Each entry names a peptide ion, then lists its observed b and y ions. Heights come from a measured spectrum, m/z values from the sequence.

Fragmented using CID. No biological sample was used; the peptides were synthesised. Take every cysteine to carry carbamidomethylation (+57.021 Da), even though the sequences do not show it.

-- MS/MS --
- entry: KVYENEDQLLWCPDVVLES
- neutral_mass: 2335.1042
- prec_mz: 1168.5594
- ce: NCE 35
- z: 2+
348.18/0.01 = y3
391.23/0.01 = b3
447.24/0.01 = y4
520.28/0.01 = b4
546.31/0.01 = y5
560.27/0.01 = b9++
634.32/0.01 = b5
661.34/0.01 = y6
758.39/0.25 = y7
763.36/0.02 = b6
789.87/0.01 = b12++
838.39/0.01 = b13++
878.39/0.05 = b7
918.42/0.72 = y8
945.44/0.05 = b15++
994.97/0.11 = b16++
1006.45/0.07 = b8
1051.52/0.10 = b17++
1104.50/0.37 = y9
1116.04/0.21 = b18++
1119.53/0.26 = b9
1217.59/0.13 = y10
1232.62/0.48 = b10
1330.67/0.04 = y11
1418.70/1.00 = b11
1458.73/0.02 = y12
1573.76/0.01 = y13
1578.73/0.35 = b12
1675.78/0.01 = b13
1702.80/0.01 = y14
1790.81/0.01 = b14
1816.84/0.01 = y15
1889.87/0.05 = b15
1945.88/0.01 = y16
1988.94/0.03 = b16

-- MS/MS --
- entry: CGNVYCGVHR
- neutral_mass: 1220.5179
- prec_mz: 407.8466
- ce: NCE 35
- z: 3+
156.59/0.02 = y2++
175.12/0.10 = y1
206.13/0.01 = y3++
218.06/0.07 = b2
234.64/0.07 = y4++
312.18/0.22 = y2
314.65/0.42 = y5++
332.10/0.16 = b3
396.18/1.00 = y6++
411.25/0.01 = y3
431.17/0.26 = b4
445.72/0.15 = y7++
468.27/0.47 = y4
502.74/0.41 = y8++
524.21/0.08 = b9++
531.25/0.27 = y9++
594.23/0.14 = b5
628.30/0.25 = y5
754.26/0.01 = b6
791.36/0.05 = y6
811.29/0.03 = b7
890.43/0.01 = y7
910.35/0.01 = b8

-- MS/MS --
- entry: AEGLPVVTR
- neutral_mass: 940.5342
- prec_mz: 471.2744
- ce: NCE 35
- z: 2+
175.12/0.01 = y1
201.09/0.09 = b2
258.11/0.07 = b3
276.17/0.02 = y2
286.18/0.02 = y5++
342.72/0.01 = y6++
371.19/0.51 = b4
371.23/0.51 = y7++
375.24/0.01 = y3
435.76/0.01 = y8++
567.31/0.01 = b6
571.36/1.00 = y5
666.38/0.02 = b7
684.44/0.01 = y6
741.46/0.27 = y7
767.43/0.01 = b8

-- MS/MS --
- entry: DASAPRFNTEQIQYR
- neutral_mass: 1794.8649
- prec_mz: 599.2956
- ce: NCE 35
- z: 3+
175.12/0.01 = y1
187.07/0.04 = b2
233.62/0.01 = y3++
274.10/0.03 = b3
290.17/0.01 = y4++
338.18/0.04 = y2
345.14/0.06 = b4
354.20/0.02 = y5++
373.19/0.01 = b7++
418.72/0.01 = y6++
430.21/0.01 = b8++
442.19/0.01 = b5
466.24/0.12 = y3
469.24/0.02 = y7++
480.73/0.01 = b9++
526.26/0.02 = y8++
545.25/0.11 = b10++
579.32/0.12 = y4
599.80/0.01 = y9++
609.28/0.05 = b11++
665.82/0.09 = b12++
677.85/0.01 = y10++
707.38/0.21 = y5
726.37/0.94 = y11++
729.85/0.02 = b13++
745.36/0.02 = b7
761.89/0.29 = y12++
805.41/1.00 = y13++
811.38/0.03 = b14++
836.43/0.03 = y6
840.93/0.01 = y14++
859.41/0.01 = b8
937.47/0.01 = y7
960.45/0.01 = b9
1051.52/0.01 = y8
1089.50/0.01 = b10
1198.59/0.01 = y9
1217.55/0.01 = b11

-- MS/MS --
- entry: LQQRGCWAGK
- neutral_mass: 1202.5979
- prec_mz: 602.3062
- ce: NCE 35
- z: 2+
204.13/0.27 = y2
242.15/0.09 = b2
275.17/0.22 = y3
292.17/0.01 = b5++
311.14/0.01 = y5++
370.21/0.03 = b3
372.18/0.01 = b6++
417.71/0.01 = y7++
461.25/0.16 = y4
465.22/0.05 = b7++
481.73/0.16 = y8++
500.74/0.04 = b8++
526.31/0.15 = b4
529.25/0.12 = b9++
545.76/0.32 = y9++
583.33/0.12 = b5
621.28/0.04 = y5
678.30/0.18 = y6
743.36/0.26 = b6
834.40/0.13 = y7
929.44/0.45 = b7
962.46/0.27 = y8
1000.48/1.00 = b8
1057.50/0.49 = b9
1090.52/0.01 = y9

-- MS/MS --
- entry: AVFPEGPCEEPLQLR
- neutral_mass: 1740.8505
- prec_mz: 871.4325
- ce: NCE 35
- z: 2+
288.20/0.01 = y2
318.18/0.01 = b3
415.23/0.01 = b4
416.26/0.01 = y3
529.35/0.01 = y4
544.28/0.01 = b5
599.80/0.01 = y10++
601.30/0.02 = b6
626.40/0.07 = y5
664.32/0.01 = y11++
698.35/0.01 = b7
712.85/1.00 = y12++
755.44/0.02 = y6
786.38/0.42 = y13++
835.91/0.01 = y14++
858.38/0.01 = b8
884.48/0.01 = y7
987.42/0.01 = b9
1044.51/0.01 = y8
1116.47/0.04 = b10
1141.57/0.06 = y9
1198.59/0.06 = y10
1213.52/0.01 = b11
1326.60/0.01 = b12
1327.63/0.01 = y11
1424.68/0.05 = y12
1454.66/0.01 = b13
1567.75/0.01 = b14
1571.75/0.01 = y13

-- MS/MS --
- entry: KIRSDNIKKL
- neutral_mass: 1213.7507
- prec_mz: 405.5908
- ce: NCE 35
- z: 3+
132.10/0.08 = y1
242.19/0.02 = b2
243.16/0.08 = b4++
251.19/0.02 = y4++
260.20/0.20 = y2
300.68/0.27 = b5++
308.21/0.36 = y5++
357.70/0.12 = b6++
388.29/0.35 = y3
398.29/0.02 = b3
414.24/0.08 = b7++
478.29/0.61 = b8++
485.32/0.01 = b4
487.29/0.18 = y8++
501.38/0.04 = y4
543.84/1.00 = y9++
600.35/0.13 = b5
615.42/0.17 = y5
714.39/0.02 = b6
730.45/0.01 = y6
817.48/0.01 = y7
827.47/0.09 = b7
955.57/0.03 = b8

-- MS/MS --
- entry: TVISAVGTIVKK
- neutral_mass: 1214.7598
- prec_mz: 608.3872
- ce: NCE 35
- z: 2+
201.12/0.16 = b2
275.21/0.05 = y2
314.21/0.05 = b3
323.22/0.04 = y6++
374.28/0.06 = y3
401.24/0.03 = b4
408.27/0.06 = y8++
451.79/0.15 = y9++
472.28/0.04 = b5
487.36/0.06 = y4
508.33/1.00 = y10++
535.33/0.07 = b11++
557.86/0.11 = y11++
571.34/0.07 = b6
588.41/0.14 = y5
628.37/0.04 = b7
645.43/0.38 = y6
729.41/0.02 = b8
744.50/0.33 = y7
815.53/0.20 = y8
842.50/0.02 = b9
902.57/0.48 = y9
941.57/0.04 = b10
1015.65/0.34 = y10
1069.66/0.06 = b11

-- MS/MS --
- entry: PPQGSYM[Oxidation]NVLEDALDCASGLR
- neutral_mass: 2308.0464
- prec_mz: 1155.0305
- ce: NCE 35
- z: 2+
323.17/0.01 = b3
345.22/0.02 = y3
380.19/0.02 = b4
432.26/0.05 = y4
467.22/0.04 = b5
503.29/0.04 = y5
539.25/0.01 = y10++
603.77/0.02 = y11++
630.29/0.07 = b6
660.32/0.01 = y12++
663.32/0.90 = y6
709.85/0.01 = y13++
766.87/0.01 = y14++
777.32/0.04 = b7
778.35/0.22 = y7
840.39/0.03 = y15++
891.37/0.16 = b8
891.44/0.16 = y8
962.47/1.00 = y9
965.44/0.02 = y17++
990.43/0.13 = b9
993.95/0.02 = y18++
1057.98/0.06 = y19++
1077.50/0.42 = y10
1103.52/0.10 = b10
1106.50/0.29 = y20++
1206.54/0.29 = y11
1232.56/0.10 = b11
1319.63/0.55 = y12
1347.59/0.56 = b12
1418.63/0.16 = b13
1418.69/0.16 = y13
1531.71/0.07 = b14
1532.74/0.18 = y14
1646.74/0.47 = b15
1679.77/0.05 = y15
1806.77/0.01 = b16
1842.84/0.03 = y16
1877.80/0.03 = b17
1929.87/0.02 = y17
1964.84/0.01 = b18
1986.89/0.07 = y18

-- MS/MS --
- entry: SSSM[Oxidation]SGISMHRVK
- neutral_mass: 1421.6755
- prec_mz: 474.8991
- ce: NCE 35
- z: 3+
147.11/0.03 = y1
175.07/0.07 = b2
246.18/0.02 = y2
262.10/0.01 = b3
270.17/0.01 = y4++
335.69/0.01 = y5++
379.21/0.01 = y6++
402.28/0.01 = y3
409.14/0.01 = b4
464.26/0.06 = y8++
496.17/0.01 = b5
507.78/0.12 = y9++
511.21/0.01 = b10++
539.34/0.02 = y4
553.19/0.01 = b6
581.30/0.14 = y10++
589.26/0.05 = b11++
624.81/1.00 = y11++
638.79/0.02 = b12++
666.28/0.01 = b7
668.33/0.09 = y12++
670.38/0.01 = y5
753.31/0.01 = b8
757.41/0.01 = y6
870.50/0.01 = y7
884.35/0.01 = b9

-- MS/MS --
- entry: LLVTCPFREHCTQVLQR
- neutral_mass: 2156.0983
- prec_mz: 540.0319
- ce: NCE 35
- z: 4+
175.12/0.01 = y1
227.18/0.48 = b2
258.17/0.01 = y4++
303.18/0.02 = y2
322.20/0.01 = y5++
326.24/0.06 = b3
347.85/0.01 = y8+++
372.72/0.02 = y6++
390.86/0.01 = y9+++
416.26/0.04 = y3
418.55/0.01 = b10+++
427.29/0.02 = b4
452.74/0.04 = y7++
471.90/0.01 = b11+++
494.28/0.01 = b8++
505.58/0.03 = b12+++
515.33/0.06 = y4
521.27/0.02 = y8++
524.27/0.04 = y12+++
548.27/0.01 = b13+++
558.80/0.01 = b9++
577.61/0.11 = y13+++
581.29/0.02 = b14+++
585.79/0.01 = y9++
587.32/0.01 = b5
611.29/1.00 = y14+++
627.33/0.02 = b10++
643.39/0.03 = y5
661.67/0.01 = b16+++
682.01/0.68 = y16+++
707.34/0.01 = b11++
737.37/0.02 = y11++
744.44/0.04 = y6
757.87/0.01 = b12++
785.90/0.11 = y12++
831.44/0.01 = b7
865.91/0.03 = y13++
871.43/0.03 = b14++
904.47/0.01 = y7
965.97/0.01 = y15++
987.54/0.01 = b8

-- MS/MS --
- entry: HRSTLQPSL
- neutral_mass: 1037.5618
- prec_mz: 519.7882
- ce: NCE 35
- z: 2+
219.13/0.06 = y2
294.17/0.04 = b2
298.17/0.04 = b5++
316.19/0.58 = y3
362.20/0.11 = b6++
381.20/0.01 = b3
410.72/0.11 = b7++
444.25/0.05 = y4
451.26/0.01 = y8++
454.24/0.27 = b8++
482.25/0.03 = b4
557.33/0.01 = y5
595.33/0.09 = b5
658.38/0.01 = y6
723.39/1.00 = b6
745.41/0.03 = y7
820.44/0.01 = b7
901.51/0.01 = y8
907.47/0.01 = b8

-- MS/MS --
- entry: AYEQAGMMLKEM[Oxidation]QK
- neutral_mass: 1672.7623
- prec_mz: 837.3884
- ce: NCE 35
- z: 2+
235.11/0.01 = b2
275.17/0.03 = y2
364.15/0.06 = b3
422.21/0.17 = y3
492.21/0.06 = b4
551.25/0.35 = y4
556.27/0.03 = y9++
562.27/0.04 = b10++
563.25/0.17 = b5
591.79/0.04 = y10++
620.27/0.04 = b6
626.79/0.02 = b11++
655.82/0.36 = y11++
679.34/0.61 = y5
700.31/0.02 = b12++
720.34/0.64 = y12++
751.31/0.15 = b7
764.34/0.05 = b13++
792.43/0.47 = y6
801.87/0.11 = y13++
882.35/0.23 = b8
923.47/0.50 = y7
995.43/0.26 = b9
1054.51/0.24 = y8
1111.53/1.00 = y9
1123.53/0.09 = b10
1182.57/0.62 = y10
1252.57/0.33 = b11
1310.63/0.11 = y11
1399.61/0.14 = b12
1439.67/0.04 = y12
1527.66/0.10 = b13
1602.73/0.01 = y13

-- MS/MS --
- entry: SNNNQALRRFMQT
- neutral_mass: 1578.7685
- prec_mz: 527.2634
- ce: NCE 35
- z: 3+
202.08/0.07 = b2
248.12/0.01 = y2
316.13/0.01 = b3
379.16/0.01 = y3
419.72/0.03 = y6++
430.17/0.01 = b4
449.73/0.01 = b8++
476.26/0.09 = y7++
511.78/0.09 = y8++
526.23/0.01 = y4
558.23/0.01 = b5
575.81/0.09 = y9++
601.31/0.02 = b10++
629.26/0.01 = b6
632.83/0.26 = y10++
666.83/0.12 = b11++
682.33/0.10 = y5
689.85/1.00 = y11++
730.86/0.46 = b12++
742.35/0.01 = b7
746.88/0.06 = y12++
838.44/0.01 = y6
898.45/0.01 = b8
951.52/0.01 = y7
1054.55/0.01 = b9